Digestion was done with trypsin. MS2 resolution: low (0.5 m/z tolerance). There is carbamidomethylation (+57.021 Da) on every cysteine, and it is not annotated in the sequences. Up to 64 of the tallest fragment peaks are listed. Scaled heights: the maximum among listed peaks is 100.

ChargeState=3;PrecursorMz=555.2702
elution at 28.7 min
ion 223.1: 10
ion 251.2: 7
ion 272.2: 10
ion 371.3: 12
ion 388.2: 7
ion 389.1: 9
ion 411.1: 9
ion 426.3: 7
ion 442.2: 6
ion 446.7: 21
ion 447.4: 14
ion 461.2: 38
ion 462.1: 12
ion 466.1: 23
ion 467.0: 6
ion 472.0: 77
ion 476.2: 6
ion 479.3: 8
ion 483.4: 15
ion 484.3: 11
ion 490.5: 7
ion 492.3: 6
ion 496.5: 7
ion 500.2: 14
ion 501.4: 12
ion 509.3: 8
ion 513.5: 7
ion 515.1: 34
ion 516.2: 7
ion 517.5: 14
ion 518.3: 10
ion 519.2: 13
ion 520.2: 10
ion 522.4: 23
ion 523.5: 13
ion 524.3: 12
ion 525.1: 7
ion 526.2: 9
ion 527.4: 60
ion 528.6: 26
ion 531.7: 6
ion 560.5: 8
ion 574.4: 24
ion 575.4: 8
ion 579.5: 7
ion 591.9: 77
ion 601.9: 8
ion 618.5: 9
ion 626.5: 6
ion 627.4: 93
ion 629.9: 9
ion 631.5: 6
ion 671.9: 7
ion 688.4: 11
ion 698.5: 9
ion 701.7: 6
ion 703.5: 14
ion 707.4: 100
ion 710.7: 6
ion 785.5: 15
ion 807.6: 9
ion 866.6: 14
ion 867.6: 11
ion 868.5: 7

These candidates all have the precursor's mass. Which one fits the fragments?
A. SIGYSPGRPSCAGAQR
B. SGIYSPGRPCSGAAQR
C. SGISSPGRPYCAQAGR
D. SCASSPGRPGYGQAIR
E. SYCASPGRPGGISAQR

SYCASPGRPGGISAQR, choice E. The b and y ions that match come to 3 for A, 4 for B, 5 for C, 7 for D and 13 for E.

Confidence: near certain, 99%
Peak labels: 223.1 [a2+] | 251.2 [b2+] | 411.1 [b3+] | 461.2 [y4+] | 462.1 [y4+ iso1] | 500.2 [y10++] | 517.5 [b10++] | 574.4 [y5+] | 575.4 [y5+ iso1] | 591.9 [y12++] | 627.4 [y13++] | 631.5 [y6+] | 688.4 [y7+] | 707.4 [y14++] | 785.5 [y8+]